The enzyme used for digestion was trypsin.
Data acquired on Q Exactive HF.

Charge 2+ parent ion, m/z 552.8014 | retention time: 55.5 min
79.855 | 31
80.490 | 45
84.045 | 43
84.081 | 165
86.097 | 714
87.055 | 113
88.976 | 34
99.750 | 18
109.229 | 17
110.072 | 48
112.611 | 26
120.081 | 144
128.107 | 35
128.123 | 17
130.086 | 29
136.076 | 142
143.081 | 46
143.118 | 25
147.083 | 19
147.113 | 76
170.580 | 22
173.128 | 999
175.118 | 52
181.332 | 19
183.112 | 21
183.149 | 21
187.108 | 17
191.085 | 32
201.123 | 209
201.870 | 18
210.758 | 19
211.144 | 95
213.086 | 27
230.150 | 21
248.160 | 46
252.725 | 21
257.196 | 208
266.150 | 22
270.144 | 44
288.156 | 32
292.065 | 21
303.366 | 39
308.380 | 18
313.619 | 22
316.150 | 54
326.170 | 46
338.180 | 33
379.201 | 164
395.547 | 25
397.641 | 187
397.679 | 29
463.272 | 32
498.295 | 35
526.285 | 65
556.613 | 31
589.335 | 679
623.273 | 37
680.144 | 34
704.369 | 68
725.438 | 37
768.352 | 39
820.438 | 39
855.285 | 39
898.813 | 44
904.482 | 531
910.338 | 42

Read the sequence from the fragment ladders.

The precursor appears at m/z 552.8014 with charge 2+; its neutral mass is 1103.588 Da.

From the C-terminus, the y series, with water plus one proton (19.018) as its origin:
y1 147.113: +128.095 = K
y2 248.160: +101.047 = T
y3 379.201: +131.041 = M
y5 589.335: +210.134 = a gap that may be L/I + P (this step gives no order)
y6 704.369: +115.034 = D
y8 904.482: +200.113 = a gap that may be L/I + S, or T + V (this step gives no order)
Last y ion to whole peptide (MH+): 200.11 = a gap that may be L/I + S, or T + V (this step gives no order)

From a start of one proton (1.007), the b ions read from the N-terminal end:
b2 201.123: +200.116 = a gap that may be L/I + S, or T + V (this step gives no order)
b3 288.156: +87.033 = S

b 288.156 plus y 704.369 differs from the neutral mass plus two protons by 113.08 = L/I

Reading, N- to C-terminus: {200.116}SLD{210.134}MTK (unresolved stretches are given as masses). Leu and Ile weigh the same, so both are written L.

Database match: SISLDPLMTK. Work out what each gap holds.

SI weighs 200.116, for the gap of 200.116.
PL weighs 210.137, for the gap of 210.134.
Peptide mass: 1103.590 Da (calculated).

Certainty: 0.99
Assignments: 84.081 K-NH3 immonium | 86.097 L/I immonium | 130.086 y1-NH3 | 147.113 y1 | 173.128 a2 | 183.112 b2-H2O | 183.149 int(PL-CO) | 201.123 b2 | 211.144 int(PL) | 213.086 int(DP) | 230.150 y2-H2O | 248.160 y2 | 270.144 b3-H2O | 288.156 b3 | 316.150 int(SLD) | 326.170 int(LDP) | 379.201 y3 | 589.335 y5 | 704.369 y6 | 904.482 y8